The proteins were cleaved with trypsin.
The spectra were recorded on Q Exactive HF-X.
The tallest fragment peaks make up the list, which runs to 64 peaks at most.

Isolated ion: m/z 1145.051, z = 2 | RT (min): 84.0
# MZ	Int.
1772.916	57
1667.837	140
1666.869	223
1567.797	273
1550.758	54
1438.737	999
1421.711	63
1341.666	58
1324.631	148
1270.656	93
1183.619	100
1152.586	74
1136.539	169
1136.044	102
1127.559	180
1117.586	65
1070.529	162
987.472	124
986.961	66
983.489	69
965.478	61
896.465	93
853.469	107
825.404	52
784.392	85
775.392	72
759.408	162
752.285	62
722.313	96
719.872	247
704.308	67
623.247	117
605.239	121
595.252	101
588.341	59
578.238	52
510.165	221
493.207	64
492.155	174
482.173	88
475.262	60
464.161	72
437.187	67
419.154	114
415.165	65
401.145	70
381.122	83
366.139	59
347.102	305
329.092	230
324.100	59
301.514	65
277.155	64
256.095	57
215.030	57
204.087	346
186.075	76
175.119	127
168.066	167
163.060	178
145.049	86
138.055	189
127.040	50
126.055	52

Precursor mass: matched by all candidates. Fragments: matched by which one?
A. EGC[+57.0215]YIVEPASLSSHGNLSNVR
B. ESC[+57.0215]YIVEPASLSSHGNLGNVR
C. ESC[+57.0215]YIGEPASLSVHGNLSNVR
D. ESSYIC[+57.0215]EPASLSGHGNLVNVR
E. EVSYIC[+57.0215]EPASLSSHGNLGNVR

A
Looking at matched b and y ions, we get 19 for A, 1 for B, 5 for C, 1 for D and 2 for E.

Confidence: 0.99
Ions assigned: y14+ at 1438.737, b3+ at 347.102, y15+ at 1567.797, y14++ at 719.872, b3-H2O+ at 329.092, y16+ at 1666.869, b4+ at 510.165, b4-H2O+ at 492.155, precursor-NH3++ at 1136.539, y10+ at 1070.529, y7+ at 759.408, y1+ at 175.119, b5-H2O+ at 605.239, b5+ at 623.247, precursor-H2O++ at 1136.044, a5+ at 595.252, y11+ at 1183.619, b6+ at 722.313, y8+ at 896.465, y12+ at 1270.656, a4+ at 482.173, y15++ at 784.392, GC[+57.0215]Y internal at 381.122, y15-H2O++ at 775.392, y9+ at 983.489, b6-H2O+ at 704.308, C[+57.0215]YI internal at 437.187, YI internal at 277.155, y14-NH3+ at 1421.711, y9-H2O+ at 965.478, y4+ at 475.262, C[+57.0215]Y internal at 324.100, y5+ at 588.341, y13+ at 1341.666, y15-NH3+ at 1550.758, y16-NH3++ at 825.404